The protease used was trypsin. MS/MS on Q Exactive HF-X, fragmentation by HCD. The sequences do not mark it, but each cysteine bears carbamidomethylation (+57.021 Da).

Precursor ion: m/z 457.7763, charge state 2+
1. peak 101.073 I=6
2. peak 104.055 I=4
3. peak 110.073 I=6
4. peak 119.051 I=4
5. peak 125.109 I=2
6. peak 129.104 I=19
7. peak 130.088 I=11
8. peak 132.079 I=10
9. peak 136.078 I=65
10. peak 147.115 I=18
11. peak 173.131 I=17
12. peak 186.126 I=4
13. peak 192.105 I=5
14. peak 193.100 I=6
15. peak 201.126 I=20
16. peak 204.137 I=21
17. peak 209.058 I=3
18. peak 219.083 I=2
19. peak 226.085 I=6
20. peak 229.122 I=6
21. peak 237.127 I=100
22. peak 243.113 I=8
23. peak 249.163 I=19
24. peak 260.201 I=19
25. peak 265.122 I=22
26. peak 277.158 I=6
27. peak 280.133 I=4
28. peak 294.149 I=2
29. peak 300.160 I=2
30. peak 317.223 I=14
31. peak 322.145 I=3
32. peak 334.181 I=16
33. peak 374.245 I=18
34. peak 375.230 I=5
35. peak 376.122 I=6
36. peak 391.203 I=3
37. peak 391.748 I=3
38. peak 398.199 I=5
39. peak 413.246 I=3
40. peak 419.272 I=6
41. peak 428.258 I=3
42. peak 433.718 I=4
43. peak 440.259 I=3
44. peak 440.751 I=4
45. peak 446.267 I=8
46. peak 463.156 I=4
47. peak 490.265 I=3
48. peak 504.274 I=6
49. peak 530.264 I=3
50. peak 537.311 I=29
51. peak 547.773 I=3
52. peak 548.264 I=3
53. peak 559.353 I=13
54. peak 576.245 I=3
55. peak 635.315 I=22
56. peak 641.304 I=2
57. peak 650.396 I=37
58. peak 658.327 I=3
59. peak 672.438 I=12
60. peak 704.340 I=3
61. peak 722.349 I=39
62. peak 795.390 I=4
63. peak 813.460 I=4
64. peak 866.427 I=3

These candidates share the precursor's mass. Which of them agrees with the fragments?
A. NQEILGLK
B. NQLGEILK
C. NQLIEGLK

It is C, NQLIEGLK. Match counts for b and y ions: 5 for A, 5 for B and 7 for C.

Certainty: confident
Peak identities:
| m/z | ion |
|---|---|
| 101.07 | imm Q |
| 129.10 | y1-H2O |
| 130.09 | y1-NH3 |
| 147.12 | y1 |
| 226.09 | b2-NH3 |
| 243.11 | b2 |
| 260.20 | y2 |
| 317.22 | y3 |
| 391.75 | y7-H2O++ |
| 428.26 | y4-H2O |
| 446.27 | y4 |
| 559.35 | y5 |
| 672.44 | y6 |
Probably mixed in: YLDLAHQYGYK [z=3] - b2 277.16, y4 530.26, y5 658.33, y6 795.39, y7 866.43